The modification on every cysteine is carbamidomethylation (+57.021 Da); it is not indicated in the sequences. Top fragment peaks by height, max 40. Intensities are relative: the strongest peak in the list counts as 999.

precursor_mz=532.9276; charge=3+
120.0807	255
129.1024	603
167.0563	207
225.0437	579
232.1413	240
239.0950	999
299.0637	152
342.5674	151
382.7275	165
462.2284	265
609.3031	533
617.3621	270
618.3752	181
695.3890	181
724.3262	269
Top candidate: KKEEGVAMDFTEGR [good, 90%]
Modified residues: none
Formula: C67H109N19O24S
Monoisotopic mass: 1595.7614 Da
Share of listed intensity explained: 43%
Cleavages seen: 5 of 13
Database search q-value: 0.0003
Species: Caenorhabditis elegans
Measured neutral mass: 1595.761 Da
Peak identities:
120.0807	255 <imm. F>
129.1024	603 <b(2)²⁺>
167.0563	207 <?>
225.0437	579 <?>
232.1413	240 <y(2)>
239.0950	999 <?>
299.0637	152 <?>
342.5674	151 <?>
382.7275	165 <?>
462.2284	265 <y(4)>
609.3031	533 <y(5)>
617.3621	270 <?>
618.3752	181 <?>
695.3890	181 <?>
724.3262	269 <y(6)>

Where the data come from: The biological material was derived from Caenorhabditis elegans. The study asks how C. elegans encodes a learned salt concentration, and seeks neuronal targets of the kinase PKC-1. Neuron-specific proteins were biotinylated by pan-neuronal TurboID and enriched with streptavidin. Total and phosphopeptide profiles were then compared between pkc-1 loss-of-function mutants and worms expressing gain-of-function pkc-1 pan-neuronally, in triplicate. The digestion used trypsin. The mass spectrometer used was Q Exactive HF, with HCD as the fragmentation method.